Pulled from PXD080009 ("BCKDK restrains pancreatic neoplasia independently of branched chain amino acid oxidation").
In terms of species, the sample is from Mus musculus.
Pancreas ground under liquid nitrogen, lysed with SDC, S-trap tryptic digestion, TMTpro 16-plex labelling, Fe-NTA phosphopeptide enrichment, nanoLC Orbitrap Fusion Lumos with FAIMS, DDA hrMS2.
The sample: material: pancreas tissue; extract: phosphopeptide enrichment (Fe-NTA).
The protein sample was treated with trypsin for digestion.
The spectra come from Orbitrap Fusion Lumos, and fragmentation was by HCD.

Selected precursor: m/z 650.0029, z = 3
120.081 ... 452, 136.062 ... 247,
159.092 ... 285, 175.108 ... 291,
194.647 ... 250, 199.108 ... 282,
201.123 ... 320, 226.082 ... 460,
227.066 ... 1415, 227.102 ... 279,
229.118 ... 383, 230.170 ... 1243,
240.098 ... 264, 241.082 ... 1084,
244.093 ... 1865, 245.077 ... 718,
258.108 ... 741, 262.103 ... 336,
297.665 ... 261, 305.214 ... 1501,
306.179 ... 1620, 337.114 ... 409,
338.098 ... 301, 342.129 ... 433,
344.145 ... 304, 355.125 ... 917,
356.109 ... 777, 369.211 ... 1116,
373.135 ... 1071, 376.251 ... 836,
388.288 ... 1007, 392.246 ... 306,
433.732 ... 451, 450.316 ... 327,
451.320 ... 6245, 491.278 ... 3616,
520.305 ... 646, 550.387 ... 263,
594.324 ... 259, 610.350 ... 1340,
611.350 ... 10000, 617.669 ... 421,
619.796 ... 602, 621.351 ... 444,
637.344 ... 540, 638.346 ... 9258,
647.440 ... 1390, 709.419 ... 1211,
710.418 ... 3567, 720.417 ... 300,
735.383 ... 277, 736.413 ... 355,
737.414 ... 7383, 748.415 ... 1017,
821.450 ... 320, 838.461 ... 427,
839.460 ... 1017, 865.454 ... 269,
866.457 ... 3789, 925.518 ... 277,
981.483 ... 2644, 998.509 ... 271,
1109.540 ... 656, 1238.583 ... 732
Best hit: [+304.2071]-ADFVEDQEVC[+57.0215]K[+304.2071]
Reliability: near certain
Modified residues: a TMTpro tag on the N-terminus, carbamidomethylation on C10 and a TMTpro tag on K11
Formula: C72[13C]14H136N16[15N]4O28S
Theoretical neutral mass: 1946.9905 Da
Mass error: -1.8 ppm
Protein match: Albumin (Alb, P07724)
Position in protein: 331-341
Organism: Mus musculus
Observed mass: 1946.987 Da
Specificity: one end was not made by the enzyme
Assignments: 120.08 is immonium F; 201.12 is int(VE-CO); 227.07 is int(ED-H2O); 229.12 is int(VE); 240.10 is int(QE-H2O); 244.09 is int(DQ); 245.08 is int(ED); 258.11 is int(QE); 297.67 is y2-NH3++; 305.21 is tag ion; 306.18 is y2++; 344.15 is int(VED); 355.13 is int(EDQ-H2O); 373.14 is int(EDQ); 376.25 is b1; 451.32 is y1; 491.28 is b2; 594.32 is y2-NH3; 610.35 is a3; 611.35 is y2; 638.35 is b3; 709.42 is a4; 710.42 is y3; 737.41 is b4; 821.45 is y4-H2O; 838.46 is a5; 839.46 is y4; 866.46 is b5; 981.48 is b6; 1109.54 is b7; 1238.58 is b8